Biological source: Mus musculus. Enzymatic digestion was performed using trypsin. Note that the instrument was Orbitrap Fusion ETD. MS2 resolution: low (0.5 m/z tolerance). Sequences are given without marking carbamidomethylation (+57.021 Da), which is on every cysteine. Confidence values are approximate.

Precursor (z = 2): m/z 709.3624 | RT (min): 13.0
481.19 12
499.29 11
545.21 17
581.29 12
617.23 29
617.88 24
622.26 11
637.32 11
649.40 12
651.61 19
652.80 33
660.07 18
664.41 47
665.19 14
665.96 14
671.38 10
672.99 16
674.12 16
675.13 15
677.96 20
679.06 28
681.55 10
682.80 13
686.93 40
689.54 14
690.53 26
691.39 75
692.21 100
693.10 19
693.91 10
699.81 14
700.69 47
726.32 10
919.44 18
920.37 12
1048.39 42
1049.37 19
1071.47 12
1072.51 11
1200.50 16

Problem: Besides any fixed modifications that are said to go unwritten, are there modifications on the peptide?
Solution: No reportable modification.

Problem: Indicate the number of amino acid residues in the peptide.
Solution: 13 residues long.

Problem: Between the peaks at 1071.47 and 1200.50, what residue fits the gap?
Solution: A residue mass of 129.04, that of glutamate (E), matches the observed gap of 129.03.

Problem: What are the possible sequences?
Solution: LAGKENITEDEAK
Confidence: confident
Other candidates: none

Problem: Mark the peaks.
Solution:
| m/z | ion |
|---|---|
| 692.21 | y6 |
| 919.44 | y8 +NI |
| 1048.39 | y9 +E |
| 617.23 | y11++ +GK |
| 652.80 | y12++ +A |
| 499.29 | b5 |
| 726.32 | b7 +NI |
| 1071.47 | b10 +TED |
| 1200.50 | b11 +E |
| 481.19 | b5-H2O |
| 700.69 | precursor-H2O++ |
| 693.10 | y6 isotope |
| 920.37 | y8 isotope |
| 1049.37 | y9 isotope |

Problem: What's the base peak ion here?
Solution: The annotation at m/z 692.21 is y6, which stands for the last 6 residues (TEDEAK), charge 1+.

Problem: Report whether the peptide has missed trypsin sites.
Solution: No cut occurred after K4, so the count is 1.